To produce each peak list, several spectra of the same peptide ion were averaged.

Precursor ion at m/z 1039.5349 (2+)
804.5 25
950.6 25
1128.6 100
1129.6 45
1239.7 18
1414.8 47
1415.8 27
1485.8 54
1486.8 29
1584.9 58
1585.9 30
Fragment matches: y12 at 1128.6 | y15 at 1414.8 | y16 at 1485.8 | y17 at 1584.9 | b10 at 950.6 | y13-NH3 at 1239.7 | b9-H2O at 804.5 | y12 isotope at 1129.6 | y15 isotope at 1415.8 | y17 isotope at 1585.9
Top hit: VASHVVASAQPVEGDGGVGSVR - toss-up

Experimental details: The sample comes from Zea mays. Dissociation method: HCD. Expect fragment mass errors of up to 0.5 m/z.